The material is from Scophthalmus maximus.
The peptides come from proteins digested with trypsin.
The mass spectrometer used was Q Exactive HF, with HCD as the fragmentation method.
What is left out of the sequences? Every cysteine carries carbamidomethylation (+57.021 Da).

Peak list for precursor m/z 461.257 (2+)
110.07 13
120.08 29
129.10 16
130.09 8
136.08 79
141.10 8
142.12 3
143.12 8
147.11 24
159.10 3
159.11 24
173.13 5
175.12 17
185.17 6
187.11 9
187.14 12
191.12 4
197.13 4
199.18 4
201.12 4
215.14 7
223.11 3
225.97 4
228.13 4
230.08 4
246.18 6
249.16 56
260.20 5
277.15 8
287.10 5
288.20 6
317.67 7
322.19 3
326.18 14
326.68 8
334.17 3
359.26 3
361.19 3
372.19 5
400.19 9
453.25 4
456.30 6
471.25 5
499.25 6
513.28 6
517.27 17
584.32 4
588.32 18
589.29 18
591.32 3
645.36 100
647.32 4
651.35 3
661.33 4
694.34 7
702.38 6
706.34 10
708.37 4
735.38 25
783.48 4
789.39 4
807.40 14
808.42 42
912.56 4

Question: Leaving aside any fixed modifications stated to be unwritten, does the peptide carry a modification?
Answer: No modification to report.

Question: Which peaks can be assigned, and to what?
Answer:
- y1-H2O, 129.10
- y1-NH3, 130.09
- imm(Y), 136.08
- y1, 147.11
- int. GGD, 230.08
- y2, 246.18
- a2, 249.16
- b2, 277.15
- int. GGGD, 287.10
- b3, 334.17
- y3, 359.26
- y7, 645.36
- y8, 808.42

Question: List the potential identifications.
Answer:
  LYGGGDLVK, probability 0.98

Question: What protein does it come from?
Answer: Amyloid-beta A4 protein (F2P81_001398, A0A6A4TJ36), residues 1094 to 1102; it is shared, with other genes numbering 2.

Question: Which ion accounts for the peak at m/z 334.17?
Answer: The ion b3 gives the peak at m/z 334.17; it corresponds to the first 3 residues (LYG), charge 1+.

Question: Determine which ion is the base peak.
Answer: m/z: 645.36 | Ion: y7 | Description: the last 7 residues (GGGDLVK), charge 1+

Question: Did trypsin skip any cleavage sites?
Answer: No missed sites.